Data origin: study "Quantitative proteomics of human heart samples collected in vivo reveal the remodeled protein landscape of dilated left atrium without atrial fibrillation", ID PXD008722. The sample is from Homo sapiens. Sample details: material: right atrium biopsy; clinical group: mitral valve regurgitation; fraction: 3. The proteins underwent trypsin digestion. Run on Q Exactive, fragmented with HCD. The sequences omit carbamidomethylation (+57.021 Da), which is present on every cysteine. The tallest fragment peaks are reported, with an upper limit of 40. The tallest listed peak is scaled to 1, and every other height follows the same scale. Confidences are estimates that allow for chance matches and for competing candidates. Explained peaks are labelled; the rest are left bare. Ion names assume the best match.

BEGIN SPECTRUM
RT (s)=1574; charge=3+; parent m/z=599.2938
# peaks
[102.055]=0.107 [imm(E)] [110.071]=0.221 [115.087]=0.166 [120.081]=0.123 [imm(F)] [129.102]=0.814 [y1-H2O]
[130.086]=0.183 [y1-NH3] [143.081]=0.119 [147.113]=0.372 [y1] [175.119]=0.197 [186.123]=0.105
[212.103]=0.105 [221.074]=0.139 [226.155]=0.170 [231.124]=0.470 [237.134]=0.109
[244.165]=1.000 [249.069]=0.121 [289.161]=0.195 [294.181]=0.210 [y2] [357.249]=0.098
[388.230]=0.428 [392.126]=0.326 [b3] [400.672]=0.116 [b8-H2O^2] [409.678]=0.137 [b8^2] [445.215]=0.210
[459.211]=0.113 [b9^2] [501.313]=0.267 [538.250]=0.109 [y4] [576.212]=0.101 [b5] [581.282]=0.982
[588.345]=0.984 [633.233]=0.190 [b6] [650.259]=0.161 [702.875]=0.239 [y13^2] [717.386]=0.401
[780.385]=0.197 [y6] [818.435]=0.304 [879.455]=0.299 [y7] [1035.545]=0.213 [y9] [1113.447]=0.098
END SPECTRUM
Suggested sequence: M(+15.99)FD(-18.01)PSGKGVVNKDEFK 90%
PTMs: oxidation on M1 and dehydration on D3; Bonds covered: 10 of 15; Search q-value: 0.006; Protein match: Myosin regulatory light chain 2, atrial isoform (MYL7, Q01449); Location: 113-128; Precursor neutral mass: 1794.860 Da; Order not fixed by the main ion series: M1-D3, P4-S5, N11-K12, D13-E14